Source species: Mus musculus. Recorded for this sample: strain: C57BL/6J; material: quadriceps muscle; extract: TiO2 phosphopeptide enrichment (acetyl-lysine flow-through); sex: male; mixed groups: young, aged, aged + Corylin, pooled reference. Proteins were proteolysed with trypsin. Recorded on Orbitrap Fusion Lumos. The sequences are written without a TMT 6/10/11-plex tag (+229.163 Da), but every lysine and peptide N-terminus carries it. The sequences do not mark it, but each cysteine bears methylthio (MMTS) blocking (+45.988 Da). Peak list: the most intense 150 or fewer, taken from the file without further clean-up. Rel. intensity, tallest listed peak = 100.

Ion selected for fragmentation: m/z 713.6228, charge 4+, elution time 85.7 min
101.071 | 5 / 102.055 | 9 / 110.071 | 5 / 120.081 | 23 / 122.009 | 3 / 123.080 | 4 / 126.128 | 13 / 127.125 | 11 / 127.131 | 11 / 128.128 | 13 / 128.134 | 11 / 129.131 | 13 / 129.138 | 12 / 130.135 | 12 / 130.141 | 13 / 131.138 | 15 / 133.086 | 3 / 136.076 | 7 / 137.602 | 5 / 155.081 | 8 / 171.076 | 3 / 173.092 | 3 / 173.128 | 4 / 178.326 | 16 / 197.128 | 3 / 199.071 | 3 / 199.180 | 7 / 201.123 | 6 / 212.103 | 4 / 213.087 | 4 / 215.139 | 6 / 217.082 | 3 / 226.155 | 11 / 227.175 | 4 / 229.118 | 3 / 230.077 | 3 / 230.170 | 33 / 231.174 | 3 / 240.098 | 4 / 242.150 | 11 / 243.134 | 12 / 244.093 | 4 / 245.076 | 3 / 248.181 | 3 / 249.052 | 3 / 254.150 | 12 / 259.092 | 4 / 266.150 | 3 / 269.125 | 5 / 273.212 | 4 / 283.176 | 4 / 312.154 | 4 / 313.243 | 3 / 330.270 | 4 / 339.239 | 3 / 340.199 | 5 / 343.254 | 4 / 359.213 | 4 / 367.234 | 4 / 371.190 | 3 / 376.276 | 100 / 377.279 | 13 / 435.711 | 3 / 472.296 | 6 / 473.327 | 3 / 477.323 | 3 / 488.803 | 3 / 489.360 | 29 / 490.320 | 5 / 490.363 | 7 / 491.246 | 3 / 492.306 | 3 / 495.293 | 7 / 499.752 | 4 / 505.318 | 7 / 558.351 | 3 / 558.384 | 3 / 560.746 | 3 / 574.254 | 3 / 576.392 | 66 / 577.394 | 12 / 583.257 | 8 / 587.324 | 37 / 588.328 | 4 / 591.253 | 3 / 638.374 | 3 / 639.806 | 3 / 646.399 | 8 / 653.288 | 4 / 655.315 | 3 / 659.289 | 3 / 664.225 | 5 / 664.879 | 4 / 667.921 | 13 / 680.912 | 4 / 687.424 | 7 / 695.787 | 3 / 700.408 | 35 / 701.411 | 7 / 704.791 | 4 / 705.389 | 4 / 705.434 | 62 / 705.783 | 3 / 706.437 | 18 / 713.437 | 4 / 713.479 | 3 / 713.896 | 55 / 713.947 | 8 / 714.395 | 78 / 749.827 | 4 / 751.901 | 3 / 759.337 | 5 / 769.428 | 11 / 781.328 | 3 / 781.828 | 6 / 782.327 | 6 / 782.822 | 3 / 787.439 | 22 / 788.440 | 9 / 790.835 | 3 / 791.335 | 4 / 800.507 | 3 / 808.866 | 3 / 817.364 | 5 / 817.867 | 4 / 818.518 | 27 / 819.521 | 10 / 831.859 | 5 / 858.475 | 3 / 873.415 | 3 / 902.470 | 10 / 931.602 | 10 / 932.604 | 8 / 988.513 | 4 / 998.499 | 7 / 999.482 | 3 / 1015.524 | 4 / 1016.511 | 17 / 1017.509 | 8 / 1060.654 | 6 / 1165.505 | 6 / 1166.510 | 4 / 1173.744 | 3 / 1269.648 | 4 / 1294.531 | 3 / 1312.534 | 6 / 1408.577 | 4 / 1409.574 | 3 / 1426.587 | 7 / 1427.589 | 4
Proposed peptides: {"ELDLSN[Deamidated]NCM[Oxidation]GGPGVLQLLESLK": "good", "ELDLSNN[Deamidated]CM[Oxidation]GGPGVLQLLESLK": "speculative"}
The doubt is over which residue is modified.
PTMs: deamidation on N6 and oxidation on M9 | Formula: C116[13C]8H209N27[15N]2O40S3 | Theoretical neutral mass: 2850.4583 Da | Intensity explained: 64% | Measured neutral mass: 2850.462 Da | Stretches of unproven order: P12-Q16
Matched peaks for the leading candidate:
376.276,y1
489.360,y2
576.392,y3
705.434,y4
818.518,y5
931.602,y6
359.213,b1
472.296,b2
587.324,b3
700.408,b4
787.439,b5
902.470,b6
1016.511,b7
1165.505,b8
1312.534,b9
1426.587,b11
558.384,y3-H2O
687.424,y4-H2O
800.507,y5-H2O
769.428,b5-H2O
998.499,b7-H2O
999.482,b7-NH3
1294.531,b9-H2O
1408.577,b11-H2O
988.513,a7
155.081,int GP
173.128,int LS-CO
199.071,int ES-H2O
199.180,int LL-CO
201.123,int LS
212.103,int GGP
215.139,int LE-CO
217.082,int ES
227.175,int LL
229.118,int LD
230.077,int N[Deamidated]N
242.150,int LQ
243.134,int LE
254.150,int PGV
269.125,int GGPG
367.234,int PGVL
495.293,int PGVLQ
101.071,imm Q
102.055,imm E
230.170,intact tag
126.128,reporter ion
127.125,reporter ion
127.131,reporter ion
128.128,reporter ion
128.134,reporter ion
129.131,reporter ion
129.138,reporter ion
130.135,reporter ion
130.141,reporter ion
131.138,reporter ion
231.174,intact tag iso1
377.279,y1 iso1
490.363,y2 iso1
577.394,y3 iso1
588.328,b3 iso1
701.411,b4 iso1
706.437,y4 iso1
788.440,b5 iso1
819.521,y5 iso1
932.604,y6 iso1
1017.509,b7 iso1
1166.510,b8 iso1
1409.574,b11-H2O iso1
1427.589,b11 iso1